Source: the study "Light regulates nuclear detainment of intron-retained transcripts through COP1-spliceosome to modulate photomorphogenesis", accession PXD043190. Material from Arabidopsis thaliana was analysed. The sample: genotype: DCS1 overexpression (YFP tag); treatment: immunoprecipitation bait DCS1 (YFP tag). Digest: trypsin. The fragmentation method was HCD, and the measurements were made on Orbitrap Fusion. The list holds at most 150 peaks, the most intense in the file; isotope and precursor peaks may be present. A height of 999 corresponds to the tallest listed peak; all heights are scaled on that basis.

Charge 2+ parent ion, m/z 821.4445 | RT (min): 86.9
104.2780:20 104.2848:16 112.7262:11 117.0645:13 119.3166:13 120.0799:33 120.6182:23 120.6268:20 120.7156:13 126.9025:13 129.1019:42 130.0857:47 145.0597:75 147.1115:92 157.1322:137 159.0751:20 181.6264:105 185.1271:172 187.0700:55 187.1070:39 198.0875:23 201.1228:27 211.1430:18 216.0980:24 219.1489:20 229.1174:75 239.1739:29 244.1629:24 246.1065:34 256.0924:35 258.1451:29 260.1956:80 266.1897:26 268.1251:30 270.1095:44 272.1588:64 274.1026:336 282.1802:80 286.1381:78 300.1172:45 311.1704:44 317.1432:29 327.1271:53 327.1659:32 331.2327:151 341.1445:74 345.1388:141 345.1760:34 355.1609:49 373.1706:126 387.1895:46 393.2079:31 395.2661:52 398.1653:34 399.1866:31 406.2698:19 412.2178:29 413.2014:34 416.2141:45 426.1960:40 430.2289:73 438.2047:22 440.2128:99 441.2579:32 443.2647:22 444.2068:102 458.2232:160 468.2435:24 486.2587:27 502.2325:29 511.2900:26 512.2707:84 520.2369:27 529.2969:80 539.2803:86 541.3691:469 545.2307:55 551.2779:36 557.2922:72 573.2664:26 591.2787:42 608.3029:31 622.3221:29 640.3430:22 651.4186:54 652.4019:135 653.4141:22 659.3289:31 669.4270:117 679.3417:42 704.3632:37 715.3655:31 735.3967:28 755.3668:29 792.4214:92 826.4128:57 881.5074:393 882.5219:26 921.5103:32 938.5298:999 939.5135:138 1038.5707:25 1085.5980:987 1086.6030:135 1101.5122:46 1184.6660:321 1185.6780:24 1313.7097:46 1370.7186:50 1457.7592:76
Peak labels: 147.1115 is y_1 +K, 260.1956 is y_2 +L, 331.2327 is y_3 +A, 541.3691 is y_5 +PI, 669.4270 is y_6 +Q, 881.5074 is y_8 +PD, 441.2579 is y_8^2, 938.5298 is y_9 +G, 1085.5980 is y_10 +F, 1184.6660 is y_11 +V, 1313.7097 is y_12 +E, 1370.7186 is y_13 +G, 1457.7592 is y_14 +S, 185.1271 is b_2 +LA, 272.1588 is b_3 +S, 458.2232 is b_5 +GE, 557.2922 is b_6 +V, 704.3632 is b_7 +F, 1101.5122 is b_11, 129.1019 is y_1-H2O, 130.0857 is y_1-NH3, 652.4019 is y_6-NH3, 921.5103 is y_9-NH3, 311.1704 is b_4-H2O, 440.2128 is b_5-H2O, 539.2803 is b_6-H2O, 157.1322 is a_2, 244.1629 is a_3, 430.2289 is a_5, 529.2969 is a_6, 117.0645 is SG-CO internal, 145.0597 is SG internal, 159.0751 is AS internal, 187.0700 is GE internal, 198.0875 is ASG-H2O internal, 201.1228 is EV-CO internal, 211.1430 is PI internal, 216.0980 is ASG internal, 229.1174 is EV internal, 256.0924 is SGE-H2O internal, 270.1095 is GPD internal, 274.1026 is SGE internal, 282.1802 is PIA internal, 286.1381 is GEV internal, 341.1445 is PDQ internal, 345.1388 is ASGE internal, 373.1706 is SGEV internal, 395.2661 is PIAL internal, 398.1653 is GPDQ internal, 551.2779 is PDQPI internal, 622.3221 is PDQPIA internal, 120.0799 is imm F, 1086.6030 is y_10 13C, 1185.6780 is y_11 13C
Putative peptide: LASGEVFGPDQPIALK (high, 99%)
PTMs: none; Chemical formula: C75H120N18O23; Calculated monoisotopic mass: 1640.8774 Da; Precursor mass error: -1.8 ppm; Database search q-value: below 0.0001; Precursor neutral mass: 1640.874 Da; Order taken from the database: L1-A2, P9-D10, P12-I13